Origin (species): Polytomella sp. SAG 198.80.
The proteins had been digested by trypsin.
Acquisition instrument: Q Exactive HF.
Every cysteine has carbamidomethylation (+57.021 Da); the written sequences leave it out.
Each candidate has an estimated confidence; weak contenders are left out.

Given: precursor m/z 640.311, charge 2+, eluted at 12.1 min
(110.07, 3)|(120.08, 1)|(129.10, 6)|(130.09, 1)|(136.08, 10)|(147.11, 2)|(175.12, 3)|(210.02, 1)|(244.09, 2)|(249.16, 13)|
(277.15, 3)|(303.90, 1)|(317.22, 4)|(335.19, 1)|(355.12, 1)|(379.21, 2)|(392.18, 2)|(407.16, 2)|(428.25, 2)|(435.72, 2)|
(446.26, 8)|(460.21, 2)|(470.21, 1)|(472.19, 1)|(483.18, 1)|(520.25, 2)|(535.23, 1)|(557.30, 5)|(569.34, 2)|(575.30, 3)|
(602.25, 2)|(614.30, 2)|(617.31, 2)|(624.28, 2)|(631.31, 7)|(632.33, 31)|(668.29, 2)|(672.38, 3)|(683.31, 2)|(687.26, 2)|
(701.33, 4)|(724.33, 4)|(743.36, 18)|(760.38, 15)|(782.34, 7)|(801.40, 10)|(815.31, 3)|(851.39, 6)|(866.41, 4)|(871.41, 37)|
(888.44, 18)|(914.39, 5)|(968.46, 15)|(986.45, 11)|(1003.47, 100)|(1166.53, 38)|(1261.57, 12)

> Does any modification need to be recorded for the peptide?
Nope.

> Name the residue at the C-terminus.
Lysine (K)

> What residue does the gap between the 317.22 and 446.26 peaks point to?
For a gap of 129.04, the match is glutamate (E), with residue mass 129.04.

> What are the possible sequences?
* IYDQQGEEGLK - high

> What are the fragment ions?
129.10,y1-H2O
130.09,y1-NH3
136.08,imm(Y)
147.11,y1
244.09,internal DQ
249.16,a2
277.15,b2
317.22,y3
392.18,b3
407.16,internal YDQ
428.25,y4-H2O
435.72,y8-H2O 2+
446.26,y4
520.25,b4
557.30,y5-H2O
575.30,y5
631.31,parent-H2O 2+
632.33,y6
743.36,y7-NH3
760.38,y7
871.41,y8-NH3
888.44,y8
986.45,y9-NH3
1003.47,y9
1166.53,y10